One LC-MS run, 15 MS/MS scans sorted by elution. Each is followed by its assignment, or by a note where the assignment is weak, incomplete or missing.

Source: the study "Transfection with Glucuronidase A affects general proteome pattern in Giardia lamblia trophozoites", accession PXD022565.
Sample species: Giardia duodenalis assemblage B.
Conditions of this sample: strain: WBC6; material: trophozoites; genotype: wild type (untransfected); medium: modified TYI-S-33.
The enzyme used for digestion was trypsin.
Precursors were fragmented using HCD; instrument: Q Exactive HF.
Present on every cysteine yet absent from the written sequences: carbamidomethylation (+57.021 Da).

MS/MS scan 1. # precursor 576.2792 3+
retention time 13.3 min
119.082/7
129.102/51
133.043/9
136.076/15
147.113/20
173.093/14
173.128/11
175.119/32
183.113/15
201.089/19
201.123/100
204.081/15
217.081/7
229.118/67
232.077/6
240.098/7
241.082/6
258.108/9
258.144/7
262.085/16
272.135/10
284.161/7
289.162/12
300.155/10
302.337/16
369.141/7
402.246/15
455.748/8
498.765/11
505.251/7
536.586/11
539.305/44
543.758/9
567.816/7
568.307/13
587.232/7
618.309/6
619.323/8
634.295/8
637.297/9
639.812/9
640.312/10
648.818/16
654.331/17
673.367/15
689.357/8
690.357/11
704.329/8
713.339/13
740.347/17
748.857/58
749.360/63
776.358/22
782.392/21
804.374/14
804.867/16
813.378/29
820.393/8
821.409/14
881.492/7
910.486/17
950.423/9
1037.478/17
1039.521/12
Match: VEAEEQEKQDHLNR selected as M+2
Probability: 99%
Formula: C70H113N23O28; Cleavages seen: 12 of 13; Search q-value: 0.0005; Neutral mass: 1725.816 Da (M+2 peak)
Explained peaks:
y1 175.119
y2 289.162
y3 402.246
y4 539.305
y5 654.331
y6 782.392
y7 910.486
y7++ 455.748
y8 1039.521
y10++ 648.818
y11++ 713.339
y12++ 748.857
y13++ 813.378
b2 229.118
b3 300.155
y2-NH3 272.135
y10-H2O++ 639.812
y11-H2O++ 704.329
y12-NH3++ 740.347
y13-H2O++ 804.374
y13-NH3++ 804.867
a2 201.123
internal EA-CO 173.093
internal EA 201.089
internal EQ-H2O 240.098
internal EQ 258.108
internal EK 258.144
y10-H2O++ isotope 640.312
y12++ isotope 749.360

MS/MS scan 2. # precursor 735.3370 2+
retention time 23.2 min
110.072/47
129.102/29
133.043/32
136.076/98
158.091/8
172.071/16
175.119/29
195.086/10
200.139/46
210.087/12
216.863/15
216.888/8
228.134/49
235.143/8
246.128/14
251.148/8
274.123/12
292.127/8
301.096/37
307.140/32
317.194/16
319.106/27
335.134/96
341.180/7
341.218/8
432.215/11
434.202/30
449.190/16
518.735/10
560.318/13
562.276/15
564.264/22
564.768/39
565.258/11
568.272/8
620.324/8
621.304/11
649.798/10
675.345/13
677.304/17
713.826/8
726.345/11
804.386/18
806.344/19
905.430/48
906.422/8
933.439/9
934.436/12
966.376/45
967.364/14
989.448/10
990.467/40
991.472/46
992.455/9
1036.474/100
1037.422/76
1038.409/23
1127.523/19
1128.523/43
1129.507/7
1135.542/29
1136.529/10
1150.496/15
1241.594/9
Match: [+43.0058]-GAYVMTEDEKQR
Probability: 65%
Neutral mass: 1468.659 Da
Explained peaks:
y1 175.119
y4 560.318
y5 675.345
y6 804.386
y7 905.430
y8 1036.474
y8++ 518.735
y9 1135.542
y9++ 568.272
y10++ 649.798
b2 172.071
b3 335.134
b4 434.202
y1-NH3 158.091
a3 307.140
imm. Y 136.076

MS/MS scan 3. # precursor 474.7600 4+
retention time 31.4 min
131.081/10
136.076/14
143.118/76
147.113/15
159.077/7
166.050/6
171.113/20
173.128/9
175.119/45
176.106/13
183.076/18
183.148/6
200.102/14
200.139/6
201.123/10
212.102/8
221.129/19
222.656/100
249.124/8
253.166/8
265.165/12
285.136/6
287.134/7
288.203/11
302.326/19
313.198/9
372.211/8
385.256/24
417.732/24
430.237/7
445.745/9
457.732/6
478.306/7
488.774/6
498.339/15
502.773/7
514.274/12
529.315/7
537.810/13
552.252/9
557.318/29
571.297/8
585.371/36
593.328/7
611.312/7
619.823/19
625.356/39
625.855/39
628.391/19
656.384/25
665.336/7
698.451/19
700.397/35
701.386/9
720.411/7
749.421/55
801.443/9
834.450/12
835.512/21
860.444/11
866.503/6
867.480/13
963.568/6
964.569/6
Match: GVRPFVPNHFSPDLRR selected as M+2
Probability: 99%
Formula: C86H132N28O21; Cleavages seen: 10 of 15; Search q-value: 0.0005; Neutral mass: 1895.011 Da (M+2 peak)
Explained peaks:
y1 175.119
y3++ 222.656
y6++ 372.211
y7++ 445.745
y8++ 514.274
y9++ 571.297
b3 313.198
b5 557.318
b6 656.384
b8 867.480
b9++ 502.773
b11++ 619.823
b11-NH3++ 611.312
a6 628.391

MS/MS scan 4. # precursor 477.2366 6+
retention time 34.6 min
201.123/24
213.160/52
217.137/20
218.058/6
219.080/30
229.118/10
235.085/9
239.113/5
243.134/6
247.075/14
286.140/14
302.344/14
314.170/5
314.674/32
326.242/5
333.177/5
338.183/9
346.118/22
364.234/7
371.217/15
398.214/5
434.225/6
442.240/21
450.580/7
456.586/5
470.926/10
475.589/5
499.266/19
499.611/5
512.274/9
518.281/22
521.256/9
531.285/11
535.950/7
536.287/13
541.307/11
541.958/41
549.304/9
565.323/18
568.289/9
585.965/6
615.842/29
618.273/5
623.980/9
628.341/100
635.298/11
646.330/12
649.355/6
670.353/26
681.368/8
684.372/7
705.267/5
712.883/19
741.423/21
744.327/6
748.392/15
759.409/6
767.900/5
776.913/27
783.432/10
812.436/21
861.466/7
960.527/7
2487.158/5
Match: AVDICGQMIDMAGAGHTAAIHTAPHRR selected as M+1
Probability: 90%
Formula: C118H193N41O36S3; Cleavages seen: 10 of 26; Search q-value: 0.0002; Neutral mass: 2857.376 Da (M+1 peak)
Explained peaks:
y4 565.323
y11++ 615.842
y12++ 684.372
y12+++ 456.586
y13++ 712.883
y13+++ 475.589
y14++ 748.392
y14+++ 499.266
y15++ 776.913
y15+++ 518.281
y16++ 812.436
y16+++ 541.958
y18+++ 623.980
b3 286.140
b7 744.327
y15-H2O++ 767.900
internal CGQ 346.118

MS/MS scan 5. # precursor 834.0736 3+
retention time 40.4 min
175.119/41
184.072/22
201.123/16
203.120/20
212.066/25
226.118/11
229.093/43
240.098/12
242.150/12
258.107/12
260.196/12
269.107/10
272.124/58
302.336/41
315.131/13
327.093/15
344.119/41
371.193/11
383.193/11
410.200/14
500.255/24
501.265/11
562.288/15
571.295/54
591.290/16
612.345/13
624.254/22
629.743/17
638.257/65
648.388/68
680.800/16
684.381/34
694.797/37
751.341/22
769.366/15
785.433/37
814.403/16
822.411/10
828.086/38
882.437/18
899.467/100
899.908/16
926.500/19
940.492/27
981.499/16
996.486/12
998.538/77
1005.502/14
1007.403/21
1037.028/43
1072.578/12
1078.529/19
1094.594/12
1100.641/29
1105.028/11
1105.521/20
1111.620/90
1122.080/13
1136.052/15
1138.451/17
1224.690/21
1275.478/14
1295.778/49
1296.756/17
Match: NNDFESGKDMHILVNTIASTHR selected as M+1
Probability: 99%
Formula: C105H167N33O36S; Cleavages seen: 14 of 21; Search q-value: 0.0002; Neutral mass: 2499.199 Da (M+1 peak)
Explained peaks:
y1 175.119
y4 500.255
y5 571.295
y6 684.381
y7 785.433
y8 899.467
y9 998.538
y10 1111.620
y11 1224.690
y17++ 940.492
y20++ 1136.052
b2 229.093
b3 344.119
b9 1007.403
b10 1138.451
b11++ 638.257
b12++ 694.797
b13++ 751.341
y8-NH3 882.437
y9-NH3 981.499
y10-NH3 1094.594
b2-NH3 212.066
b3-NH3 327.093
b11-NH3++ 629.743
b16-NH3++ 899.908
internal MH 269.107

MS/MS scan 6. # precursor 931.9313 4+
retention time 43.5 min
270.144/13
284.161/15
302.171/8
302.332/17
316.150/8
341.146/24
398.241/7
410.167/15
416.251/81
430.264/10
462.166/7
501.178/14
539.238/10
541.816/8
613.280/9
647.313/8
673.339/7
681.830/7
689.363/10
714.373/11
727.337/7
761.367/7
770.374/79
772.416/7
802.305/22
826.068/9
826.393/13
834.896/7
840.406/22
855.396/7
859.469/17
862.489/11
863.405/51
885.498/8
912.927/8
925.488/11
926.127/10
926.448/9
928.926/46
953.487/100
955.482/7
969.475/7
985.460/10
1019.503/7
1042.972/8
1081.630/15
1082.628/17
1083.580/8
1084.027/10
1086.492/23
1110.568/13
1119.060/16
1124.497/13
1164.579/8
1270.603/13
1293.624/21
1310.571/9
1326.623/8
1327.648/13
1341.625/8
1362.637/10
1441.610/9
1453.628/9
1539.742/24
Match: STLIGAHCIPNECVSDIMGEPTACGGHGICIPATK selected as M+1
Probability: 99%
Formula: C154H251N45O52S5; Cleavages seen: 19 of 34; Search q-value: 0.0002; Neutral mass: 3723.696 Da (M+1 peak)
Explained peaks:
y4 416.251
y6 689.363
y8 859.469
y11 1110.568
y12 1270.603
y13 1341.625
y15 1539.742
y15++ 770.374
y16++ 834.896
y17++ 863.405
y18++ 928.926
y19++ 985.460
y20++ 1042.972
y21++ 1086.492
b3 302.171
b8 840.406
b9 953.487
b11 1164.579
b12 1293.624
b12++ 647.313
b13++ 727.337
y4-H2O 398.241
y15-H2O++ 761.367
b3-H2O 284.161
a9 925.488
internal PTA 270.144
internal SDI 316.150
internal PNE 341.146
internal CVSD 462.166
internal PNEC 501.178

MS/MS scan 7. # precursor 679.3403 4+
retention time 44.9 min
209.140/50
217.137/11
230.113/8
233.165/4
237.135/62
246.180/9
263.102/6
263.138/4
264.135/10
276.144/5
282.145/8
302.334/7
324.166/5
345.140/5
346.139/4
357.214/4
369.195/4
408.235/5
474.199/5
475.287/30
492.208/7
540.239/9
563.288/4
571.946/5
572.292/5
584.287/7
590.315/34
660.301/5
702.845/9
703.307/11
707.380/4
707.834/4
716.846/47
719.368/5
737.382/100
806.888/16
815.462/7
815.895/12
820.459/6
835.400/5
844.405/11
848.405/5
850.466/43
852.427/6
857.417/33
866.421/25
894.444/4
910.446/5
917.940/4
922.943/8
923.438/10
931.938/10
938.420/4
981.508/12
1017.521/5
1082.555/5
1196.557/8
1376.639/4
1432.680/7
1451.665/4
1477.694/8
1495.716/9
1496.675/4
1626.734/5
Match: HVSSEYTFDRPIPTTMIFDTQVK selected as M+2
Probability: 99%
Formula: C122H186N30O38S; Cleavages seen: 13 of 22; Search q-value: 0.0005; Neutral mass: 2713.332 Da (M+2 peak)
Explained peaks:
y2 246.180
y4 475.287
y5 590.315
y6 737.382
y6++ 369.195
y7 850.466
y8 981.508
y9 1082.555
b2 237.135
b3 324.166
b5 540.239
b6 703.307
b11++ 660.301
b12 1432.680
b12++ 716.846
b14++ 815.895
b15++ 866.421
b16++ 931.938
y3-NH3 357.214
y6-H2O 719.368
b12-H2O++ 707.834
b14-H2O++ 806.888
b15-H2O++ 857.417
b16-H2O++ 922.943
b16-NH3++ 923.438
a2 209.140
internal TQ 230.113
internal FD 263.102
internal DTQ 345.140
internal FDTQ 492.208

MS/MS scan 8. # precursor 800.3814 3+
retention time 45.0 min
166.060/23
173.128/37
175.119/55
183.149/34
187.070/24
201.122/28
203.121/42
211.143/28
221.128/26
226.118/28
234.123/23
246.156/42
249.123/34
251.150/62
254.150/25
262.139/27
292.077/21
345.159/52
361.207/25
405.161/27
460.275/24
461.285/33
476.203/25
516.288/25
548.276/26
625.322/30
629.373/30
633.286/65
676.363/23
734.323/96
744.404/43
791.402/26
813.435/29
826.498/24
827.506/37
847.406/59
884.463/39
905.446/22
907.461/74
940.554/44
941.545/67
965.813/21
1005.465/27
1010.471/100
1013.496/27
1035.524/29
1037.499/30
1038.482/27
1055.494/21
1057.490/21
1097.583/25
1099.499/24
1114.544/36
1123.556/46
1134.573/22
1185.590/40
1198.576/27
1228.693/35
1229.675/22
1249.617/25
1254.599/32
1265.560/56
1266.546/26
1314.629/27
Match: KFVTAFCNMTYQYDINLNR selected as M+1
Probability: 90%
Formula: C107H160N28O31S2; Cleavages seen: 9 of 18; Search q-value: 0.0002; Neutral mass: 2398.122 Da (M+1 peak)
Explained peaks:
y1 175.119
y4 516.288
y5 629.373
y6 744.404
y7 907.461
y8 1035.524
y9 1198.576
b9 1099.499
b17++ 1055.494

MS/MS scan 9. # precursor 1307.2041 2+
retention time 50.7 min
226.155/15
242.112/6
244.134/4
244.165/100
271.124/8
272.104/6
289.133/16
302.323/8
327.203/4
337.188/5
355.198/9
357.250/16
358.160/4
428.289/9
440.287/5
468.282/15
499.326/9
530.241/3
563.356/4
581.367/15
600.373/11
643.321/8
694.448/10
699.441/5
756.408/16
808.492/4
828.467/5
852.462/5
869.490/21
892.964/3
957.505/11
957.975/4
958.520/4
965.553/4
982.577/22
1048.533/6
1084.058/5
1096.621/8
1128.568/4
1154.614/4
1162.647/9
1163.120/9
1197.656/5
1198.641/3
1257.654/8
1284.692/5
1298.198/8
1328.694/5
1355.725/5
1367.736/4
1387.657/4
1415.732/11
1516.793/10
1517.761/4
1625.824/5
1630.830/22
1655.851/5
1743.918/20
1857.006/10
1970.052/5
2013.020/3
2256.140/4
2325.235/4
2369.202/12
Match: CKPGSLLLLNTSASNVEEVTAAIPK selected as M+1
Probability: 99%
Formula: C113H194N30O38S; Cleavages seen: 18 of 24; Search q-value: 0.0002; Neutral mass: 2612.394 Da (M+1 peak)
Explained peaks:
y2 244.165
y3 357.250
y4 428.289
y5 499.326
y6 600.373
y7 699.441
y8 828.467
y12 1257.654
y13 1328.694
y14 1415.732
y15 1516.793
y16 1630.830
y17 1743.918
y18 1857.006
y19 1970.052
y23++ 1162.647
b2 289.133
b5 530.241
b6 643.321
b7 756.408
b8 869.490
b9 982.577
b10 1096.621
b11 1197.656
b12 1284.692
b13 1355.725
b16 1655.851
b17++ 892.964
b18++ 957.505
b19 2013.020
b22 2256.140
b22++ 1128.568
b23 2369.202
y2-H2O 226.155
b2-H2O 271.124
b2-NH3 272.104
b8-NH3 852.462
b9-NH3 965.553
b20-H2O++ 1048.533
b21-H2O++ 1084.058
parent-NH3++ 1298.198
internal PGS 242.112
internal PGSL 355.198
internal VEE 358.160
internal PGSLL 468.282
internal PGSLLL 581.367

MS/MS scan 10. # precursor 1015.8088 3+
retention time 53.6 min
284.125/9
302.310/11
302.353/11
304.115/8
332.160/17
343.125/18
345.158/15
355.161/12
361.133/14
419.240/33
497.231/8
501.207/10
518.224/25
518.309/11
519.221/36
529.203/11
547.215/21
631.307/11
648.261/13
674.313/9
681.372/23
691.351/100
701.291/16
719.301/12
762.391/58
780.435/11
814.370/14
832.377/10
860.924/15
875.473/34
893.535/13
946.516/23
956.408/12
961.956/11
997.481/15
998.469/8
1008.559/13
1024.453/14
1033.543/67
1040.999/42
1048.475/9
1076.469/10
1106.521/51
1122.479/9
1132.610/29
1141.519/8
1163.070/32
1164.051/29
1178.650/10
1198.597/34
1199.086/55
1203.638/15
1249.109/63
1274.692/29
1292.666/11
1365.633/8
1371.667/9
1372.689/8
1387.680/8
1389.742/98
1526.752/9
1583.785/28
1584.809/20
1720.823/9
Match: SDTGWTALMSAAMHGHDAAVSALAPYQAGR selected as M+2
Probability: 99%
Formula: C130H199N39O42S2; Cleavages seen: 20 of 29; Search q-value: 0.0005; Neutral mass: 3044.405 Da (M+2 peak)
Explained peaks:
y6 691.351
y7 762.391
y8 875.473
y9 946.516
y10 1033.543
y11 1132.610
y12 1203.638
y13 1274.692
y15 1526.752
y16 1583.785
y17 1720.823
y17++ 860.924
y19++ 961.956
y20++ 997.481
y21++ 1040.999
y22++ 1106.521
y23++ 1163.070
y24++ 1198.597
y25++ 1249.109
b3 304.115
b4 361.133
b5 547.215
b6 648.261
b7 719.301
b8 832.377
b19++ 956.408
b23++ 1141.519
y6-NH3 674.313
y14-NH3 1372.689
b4-H2O 343.125
b5-H2O 529.203
b7-H2O 701.291
b8-H2O 814.370
a5 519.221
internal APY 332.160
internal TGW 345.158

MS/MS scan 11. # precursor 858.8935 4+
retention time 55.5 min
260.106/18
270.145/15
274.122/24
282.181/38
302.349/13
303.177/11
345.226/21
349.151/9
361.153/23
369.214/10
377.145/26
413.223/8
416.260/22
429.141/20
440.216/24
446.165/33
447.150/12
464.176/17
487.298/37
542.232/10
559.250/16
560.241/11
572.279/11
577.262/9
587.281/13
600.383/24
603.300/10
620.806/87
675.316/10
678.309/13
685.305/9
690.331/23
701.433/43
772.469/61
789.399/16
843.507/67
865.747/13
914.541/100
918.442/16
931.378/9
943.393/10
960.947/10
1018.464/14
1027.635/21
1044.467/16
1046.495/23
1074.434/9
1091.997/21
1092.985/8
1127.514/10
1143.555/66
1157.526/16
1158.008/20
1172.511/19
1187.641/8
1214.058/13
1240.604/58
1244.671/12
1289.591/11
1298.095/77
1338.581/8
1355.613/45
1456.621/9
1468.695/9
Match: DNFSLCVPALMFDVTHDNNPPGAEVSYHQR selected as M+2
Probability: 99%
Formula: C149H220N42O48S2; Cleavages seen: 18 of 29; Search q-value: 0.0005; Neutral mass: 3431.545 Da (M+2 peak)
Explained peaks:
y2 303.177
y4 603.300
y5 690.331
y6 789.399
y7 918.442
y9 1046.495
y10 1143.555
y10++ 572.279
y11 1240.604
y11++ 620.806
y13 1468.695
y17++ 960.947
y18++ 1018.464
y19++ 1091.997
y20++ 1157.526
y21++ 1214.058
y23++ 1298.095
y23+++ 865.747
b3 377.145
b4 464.176
b5 577.262
y23-NH3++ 1289.591
b4-H2O 446.165
b4-NH3 447.150
b5-H2O 559.250
a3 349.151
internal CV 260.106
internal LC 274.122
internal PAL 282.181
internal SLC 361.153
internal PALM 413.223
internal PALMFD 675.316

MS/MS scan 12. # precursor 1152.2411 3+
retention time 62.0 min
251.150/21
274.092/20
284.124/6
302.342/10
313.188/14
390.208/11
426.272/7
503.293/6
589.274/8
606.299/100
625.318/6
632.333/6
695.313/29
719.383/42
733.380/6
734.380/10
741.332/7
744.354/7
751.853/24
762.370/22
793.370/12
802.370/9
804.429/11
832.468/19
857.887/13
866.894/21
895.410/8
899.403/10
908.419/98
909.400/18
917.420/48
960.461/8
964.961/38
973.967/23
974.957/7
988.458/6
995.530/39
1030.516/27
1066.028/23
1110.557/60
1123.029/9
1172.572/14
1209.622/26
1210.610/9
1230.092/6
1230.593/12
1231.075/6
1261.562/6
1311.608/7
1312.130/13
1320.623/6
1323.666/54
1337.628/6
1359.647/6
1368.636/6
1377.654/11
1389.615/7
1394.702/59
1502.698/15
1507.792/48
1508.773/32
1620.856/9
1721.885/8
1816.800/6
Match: HISWTHPESGEQITETILANVDYILPNGYR selected as M+1
Probability: 99%
Formula: C155H233N41O49; Cleavages seen: 19 of 29; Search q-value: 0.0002; Neutral mass: 3453.701 Da (M+1 peak)
Explained peaks:
y5 606.299
y6 719.383
y7 832.468
y8 995.530
y9 1110.557
y10 1209.622
y11 1323.666
y12 1394.702
y13 1507.792
y14 1620.856
b2 251.150
b5 625.318
b6 762.370
b8 988.458
b11 1261.562
b12 1389.615
b12++ 695.313
b13 1502.698
b13++ 751.853
b14++ 802.370
b15++ 866.894
b16++ 917.420
b17++ 973.967
b18++ 1030.516
b19++ 1066.028
b20++ 1123.029
b21++ 1172.572
b22++ 1230.092
b23++ 1311.608
y5-NH3 589.274
b6-H2O 744.354
b14-H2O++ 793.370
b15-H2O++ 857.887
b16-NH3 1816.800
b16-H2O++ 908.419
b17-H2O++ 964.961
b24-NH3++ 1359.647
a8 960.461
b22++ isotope 1230.593

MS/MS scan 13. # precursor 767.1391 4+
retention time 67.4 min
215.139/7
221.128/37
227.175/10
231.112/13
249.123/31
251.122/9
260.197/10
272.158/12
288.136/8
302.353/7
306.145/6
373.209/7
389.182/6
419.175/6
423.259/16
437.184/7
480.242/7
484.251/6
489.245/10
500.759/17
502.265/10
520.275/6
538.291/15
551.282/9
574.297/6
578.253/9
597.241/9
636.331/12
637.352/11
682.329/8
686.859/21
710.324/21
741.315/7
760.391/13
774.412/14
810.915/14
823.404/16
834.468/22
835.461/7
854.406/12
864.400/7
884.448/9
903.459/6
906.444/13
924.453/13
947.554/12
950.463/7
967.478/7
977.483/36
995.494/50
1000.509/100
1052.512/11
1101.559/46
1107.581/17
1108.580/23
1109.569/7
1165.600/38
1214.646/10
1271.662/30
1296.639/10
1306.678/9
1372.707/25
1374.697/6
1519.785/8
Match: GTWDHILTAIGMFTFTGLTPEHVDYLK selected as M+2
Probability: 99%
Formula: C143H211N33O40S; Cleavages seen: 21 of 26; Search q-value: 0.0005; Neutral mass: 3064.527 Da (M+2 peak)
Explained peaks:
y2 260.197
y3 423.259
y4 538.291
y5 637.352
y6 774.412
y7 903.459
y8 1000.509
y8++ 500.759
y9 1101.559
y9++ 551.282
y10 1214.646
y11 1271.662
y11++ 636.331
y12 1372.707
y12++ 686.859
y13 1519.785
y13++ 760.391
y14++ 810.915
y15++ 884.448
b5 597.241
b6 710.324
b7 823.404
b8 924.453
b9 995.494
b10 1108.580
b11 1165.600
b12 1296.639
y4-H2O 520.275
b8-H2O 906.444
b9-H2O 977.483
b9-H2O++ 489.245
b11-H2O++ 574.297
a6 682.329
internal LT 215.139
internal FT-CO 221.128
internal IL 227.175
internal FT-H2O 231.112
internal FT 249.123
internal TGL 272.158
internal TW 288.136
internal FTG 306.145
internal TGLT 373.209
internal GMFT 437.184
internal PEHVD 578.253
internal PEHVDY 741.315

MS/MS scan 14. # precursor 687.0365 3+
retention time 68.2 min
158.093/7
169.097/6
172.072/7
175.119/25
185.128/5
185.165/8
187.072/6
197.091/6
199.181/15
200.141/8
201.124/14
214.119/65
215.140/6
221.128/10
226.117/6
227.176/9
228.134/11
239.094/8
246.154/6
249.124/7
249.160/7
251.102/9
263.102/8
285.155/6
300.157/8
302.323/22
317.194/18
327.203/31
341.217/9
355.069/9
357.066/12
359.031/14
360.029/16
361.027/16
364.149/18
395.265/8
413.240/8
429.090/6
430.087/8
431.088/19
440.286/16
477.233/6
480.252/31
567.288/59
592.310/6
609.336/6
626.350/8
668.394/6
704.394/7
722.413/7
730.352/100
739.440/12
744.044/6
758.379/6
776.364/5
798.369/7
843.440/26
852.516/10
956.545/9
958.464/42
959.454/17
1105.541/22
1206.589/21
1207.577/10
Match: VNILLDALTFDIYSYAAR selected as M+1
Probability: 99%
Formula: C96H148N22O28; Cleavages seen: 15 of 17; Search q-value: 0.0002; Neutral mass: 2058.088 Da (M+1 peak)
Explained peaks:
y1 175.119
y2 246.154
y3 317.194
y4 480.252
y5 567.288
y6 730.352
y7 843.440
y8 958.464
y9 1105.541
y10 1206.589
b2 214.119
b3 327.203
b4 440.286
b6 668.394
b7 739.440
b8 852.516
y1-NH3 158.093
b2-NH3 197.091
b7-NH3 722.413
internal AL 185.128
internal DA 187.072
internal IL-CO 199.181
internal NI-CO 200.141
internal LT 215.140
internal TF-CO 221.128
internal IL 227.176
internal NI 228.134
internal TF 249.124
internal YS 251.102
internal FD 263.102
internal LDA 300.157
internal NIL 341.217
internal TFD 364.149
internal LLDA 413.240
internal LTFD 477.233

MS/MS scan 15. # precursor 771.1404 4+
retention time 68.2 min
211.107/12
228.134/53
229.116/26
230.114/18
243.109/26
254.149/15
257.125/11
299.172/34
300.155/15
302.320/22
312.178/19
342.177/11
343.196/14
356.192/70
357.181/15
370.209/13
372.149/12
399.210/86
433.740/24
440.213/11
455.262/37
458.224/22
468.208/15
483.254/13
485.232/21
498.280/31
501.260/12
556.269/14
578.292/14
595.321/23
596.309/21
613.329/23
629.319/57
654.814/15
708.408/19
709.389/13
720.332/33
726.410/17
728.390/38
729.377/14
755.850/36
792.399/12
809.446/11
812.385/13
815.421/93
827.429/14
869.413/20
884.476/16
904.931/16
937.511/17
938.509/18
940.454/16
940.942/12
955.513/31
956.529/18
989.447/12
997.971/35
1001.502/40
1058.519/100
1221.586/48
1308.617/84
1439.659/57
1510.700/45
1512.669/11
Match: INQVGTITGAIDAANLAM[+15.9949]SYGWSVMVSHR selected as M+3
Probability: 95%
Formula: C133H212N38O42S2; Cleavages seen: 17 of 28; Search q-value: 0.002; Neutral mass: 3080.532 Da (M+3 peak)
Explained peaks:
y2 312.178
y3 399.210
y4 498.280
y5 629.319
y6 728.390
y7 815.421
y8 1001.502
y8++ 501.260
y9 1058.519
y10 1221.586
y11 1308.617
y11++ 654.814
b2 228.134
b3 356.192
b4 455.262
b6 613.329
b7 726.410
b9 884.476
b10 955.513
b2-NH3 211.107
b6-H2O 595.321
b6-NH3 596.309
b7-H2O 708.408
b7-NH3 709.389
b8-H2O 809.446
b10-H2O 937.511
internal TGA 230.114
internal NQ 243.109
internal AAN 257.125
internal ANL 299.172
internal AID 300.155
internal NQV 342.177
internal ITGA 343.196
internal AANL 370.209
internal DAAN 372.149
b10-H2O isotope 938.509